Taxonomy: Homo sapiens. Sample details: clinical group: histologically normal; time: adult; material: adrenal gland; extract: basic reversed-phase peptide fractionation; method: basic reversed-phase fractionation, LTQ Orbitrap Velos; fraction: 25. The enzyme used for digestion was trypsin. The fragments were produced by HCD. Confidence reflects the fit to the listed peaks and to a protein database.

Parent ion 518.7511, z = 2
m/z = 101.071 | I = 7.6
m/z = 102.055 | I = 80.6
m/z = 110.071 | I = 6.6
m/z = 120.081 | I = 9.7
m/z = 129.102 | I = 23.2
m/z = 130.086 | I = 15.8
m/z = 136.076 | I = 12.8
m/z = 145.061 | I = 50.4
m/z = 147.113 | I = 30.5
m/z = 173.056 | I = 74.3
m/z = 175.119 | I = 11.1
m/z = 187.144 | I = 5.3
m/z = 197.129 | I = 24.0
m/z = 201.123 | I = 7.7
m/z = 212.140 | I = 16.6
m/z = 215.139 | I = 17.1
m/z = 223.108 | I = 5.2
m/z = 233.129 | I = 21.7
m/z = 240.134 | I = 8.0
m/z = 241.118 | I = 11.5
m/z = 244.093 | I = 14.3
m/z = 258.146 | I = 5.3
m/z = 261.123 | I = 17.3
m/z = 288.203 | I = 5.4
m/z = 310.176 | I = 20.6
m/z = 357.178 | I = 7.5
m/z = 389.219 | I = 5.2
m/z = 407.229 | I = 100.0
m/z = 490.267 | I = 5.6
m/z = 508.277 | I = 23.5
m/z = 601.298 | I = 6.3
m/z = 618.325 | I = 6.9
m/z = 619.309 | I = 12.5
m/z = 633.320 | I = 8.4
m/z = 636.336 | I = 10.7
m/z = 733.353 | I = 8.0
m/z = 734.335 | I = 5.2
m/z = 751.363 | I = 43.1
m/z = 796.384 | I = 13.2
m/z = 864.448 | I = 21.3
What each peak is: 101.071 is Q immonium, 102.055 is E immonium, 129.102 is y1-H2O, 130.086 is y1-NH3, 136.076 is Y immonium, 145.061 is a1, 147.113 is y1, 173.056 is b1, 233.129 is internal-PY-CO, 244.093 is internal-DQ, 258.146 is a2, 261.123 is internal-PY, 310.176 is y2, 357.178 is internal-IDQ, 389.219 is y3-H2O, 407.229 is y3, 490.267 is y4-H2O, 508.277 is y4, 618.325 is y5-H2O, 619.309 is y5-NH3, 636.336 is y5, 733.353 is y6-H2O, 734.335 is y6-NH3, 751.363 is y6, 864.448 is y7
Rank 1: (carb)-EIDQTPYK (prob. 0.99)
Elemental formula: C45H69N11O17 | Explained intensity: 80% | Organism: Homo sapiens | Order taken from the database: none